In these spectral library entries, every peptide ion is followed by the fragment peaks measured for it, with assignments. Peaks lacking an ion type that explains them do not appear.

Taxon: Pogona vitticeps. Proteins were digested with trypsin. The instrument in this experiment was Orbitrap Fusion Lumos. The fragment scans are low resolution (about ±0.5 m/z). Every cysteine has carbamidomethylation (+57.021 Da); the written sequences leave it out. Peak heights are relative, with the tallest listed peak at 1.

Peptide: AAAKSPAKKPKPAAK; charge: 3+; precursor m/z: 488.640
370.2 0.18 [y7^2+]
386.3 0.22 [y4]
427.4 0.43 [b9^2+]
429.2 0.18 [b5]
441.6 0.40 [y13^3+]
465.0 0.65 [y14^3+]
518.6 0.31 [y10^2+]
562.0 0.59 [y11^2+]
593.4 0.18 [y6-H2O]
597.4 0.16 [b7]
611.4 1.00 [y6]
626.1 0.35 [y12^2+]
661.6 0.62 [y13^2+]
725.5 0.24 [b8]
739.5 0.13 [y7]
Conf.: 0.99

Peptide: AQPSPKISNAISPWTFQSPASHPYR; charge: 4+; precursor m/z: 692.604
200.2 0.51 [b2]
435.3 0.27 [y3]
787.7 1.00 [y13^2+]
827.4 0.83 [y7]
830.8 0.31 [y14^2+]
887.3 0.31 [y15^2+]
914.5 0.75 [y8]
977.6 0.38 [b10-NH3]
1025.4 0.70 [y9-NH3]
1042.5 0.44 [y9]
1189.6 0.42 [y10]
1290.6 0.40 [y11]
Conf.: 0.99

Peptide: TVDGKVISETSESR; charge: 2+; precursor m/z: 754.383
173.1 0.09 [a2]
201.2 0.06 [b2]
262.2 0.07 [y2]
316.2 0.05 [b3]
478.3 0.04 [y4]
483.3 0.05 [b5-H2O]
501.4 0.19 [b5]
568.4 0.07 [y10^2+]
579.4 0.10 [y5]
582.4 0.07 [b6-H2O]
597.1 0.35 [y11^2+]
600.4 0.39 [b6]
654.6 0.52 [y12^2+]
708.4 0.14 [y6]
713.5 0.26 [b7]
745.4 0.18 [precursor-H2O^2+]
795.4 0.62 [y7]
800.5 0.05 [b8]
908.5 0.95 [y8]
929.6 0.05 [b9]
1007.5 1.00 [y9]
1012.5 0.04 [b10-H2O]
1030.7 0.03 [b10]
1135.6 0.07 [y10]
1192.6 0.13 [y11]
1228.6 0.04 [b12-H2O]
1246.6 0.11 [b12]
1307.6 0.37 [y12]
Conf.: 0.99

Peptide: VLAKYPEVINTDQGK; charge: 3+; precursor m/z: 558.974
185.3 0.32 [a2]
213.3 0.19 [b2]
401.5 0.18 [b7^2+]
412.4 0.17 [b4]
548.5 0.36 [y5]
575.4 0.24 [b5]
632.5 0.20 [y11^2+]
662.4 1.00 [y6]
672.6 0.20 [b12^2+ or b6]
775.5 0.50 [y7]
788.4 0.27 [y14^2+]
801.5 0.64 [b7]
874.5 0.19 [y8]
900.5 0.69 [b8]
1100.5 0.54 [y10]
1263.6 0.19 [y11]
Conf.: 0.99